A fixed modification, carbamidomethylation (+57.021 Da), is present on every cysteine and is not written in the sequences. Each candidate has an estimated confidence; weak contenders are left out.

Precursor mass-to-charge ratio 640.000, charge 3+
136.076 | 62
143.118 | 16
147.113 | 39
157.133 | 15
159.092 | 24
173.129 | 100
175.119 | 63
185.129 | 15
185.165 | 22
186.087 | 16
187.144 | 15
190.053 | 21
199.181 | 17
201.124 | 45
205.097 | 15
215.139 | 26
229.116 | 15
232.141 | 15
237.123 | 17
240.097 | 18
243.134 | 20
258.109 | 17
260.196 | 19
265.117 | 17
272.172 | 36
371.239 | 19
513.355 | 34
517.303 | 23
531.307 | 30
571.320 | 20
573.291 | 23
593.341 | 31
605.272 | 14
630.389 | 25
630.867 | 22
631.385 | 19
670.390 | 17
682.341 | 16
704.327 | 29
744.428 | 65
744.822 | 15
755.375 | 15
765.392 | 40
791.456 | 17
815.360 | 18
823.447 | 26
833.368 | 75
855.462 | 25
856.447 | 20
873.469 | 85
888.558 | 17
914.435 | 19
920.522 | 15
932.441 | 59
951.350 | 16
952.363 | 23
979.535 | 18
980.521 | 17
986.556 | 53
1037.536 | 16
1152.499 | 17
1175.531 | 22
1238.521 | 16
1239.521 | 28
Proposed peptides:
1. DSKLEMEVLENLQELK 99%
Calculated mass: 1916.9765 Da
Backbone bonds with an ion: 11 of 15
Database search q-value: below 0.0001
Source protein: Splicing factor YJU2 (YJU2, Q9BW85)
Residues: 143-158
Observed mass: 1916.978 Da
Peak annotations:
mz,ion
147.113,y1
260.196,y2
517.303,y4
630.389,y5
744.428,y6
873.469,y7
986.556,y8
573.291,b5
704.327,b6
833.368,b7
932.441,b8
765.392,b13++
855.462,y7-H2O
856.447,y7-NH3
815.360,b7-H2O
914.435,b8-H2O

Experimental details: The material is from Homo sapiens. Conditions of this sample: material: anti-Flag immunoprecipitate from whole-cell lysate; extract: Flag affinity pull-down, SDS-PAGE gel bands. The peptides result from digestion with trypsin. Instrument: Q Exactive HF; fragmentation: HCD.